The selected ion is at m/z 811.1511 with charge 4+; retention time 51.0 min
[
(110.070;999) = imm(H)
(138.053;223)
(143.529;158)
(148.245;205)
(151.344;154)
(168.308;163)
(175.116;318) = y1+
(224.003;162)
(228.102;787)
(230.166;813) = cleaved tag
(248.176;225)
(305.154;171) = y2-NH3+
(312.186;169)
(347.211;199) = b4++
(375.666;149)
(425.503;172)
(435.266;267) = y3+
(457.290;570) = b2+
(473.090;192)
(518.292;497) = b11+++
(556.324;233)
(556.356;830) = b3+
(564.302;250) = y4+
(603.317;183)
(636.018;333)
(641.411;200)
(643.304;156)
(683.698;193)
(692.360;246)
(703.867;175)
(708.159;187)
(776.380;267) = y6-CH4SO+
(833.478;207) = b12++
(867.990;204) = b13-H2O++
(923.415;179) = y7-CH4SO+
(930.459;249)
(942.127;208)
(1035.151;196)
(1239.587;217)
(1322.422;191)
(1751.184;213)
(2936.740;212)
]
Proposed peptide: (+229.16)-NLVHSGATK(+229.16)GEISSTQDAM(+15.99)M(+15.99)EEIFR - very likely
Molecular formula: C131[13C]8H227N35[15N]2O47S2
Precursor mass error: -12.6 ppm
Backbone bonds with an ion: 8 of 24
Protein match: Bleomycin hydrolase (Blmh, Q8R016)
Residues whose order the peaks leave open: N1-L2, S5-E11, S13-E21, I23-F24

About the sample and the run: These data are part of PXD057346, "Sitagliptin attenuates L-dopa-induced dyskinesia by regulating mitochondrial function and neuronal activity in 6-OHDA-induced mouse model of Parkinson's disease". This one is from Mus musculus. The sample: run type: fraction series; material: striatum; mixed conditions: vehicle + L-dopa and sitagliptin + L-dopa; fraction: fraction 09. Cleaved with trypsin. Spectra were acquired by HCD fragmentation; the instrument was Orbitrap Exploris 240.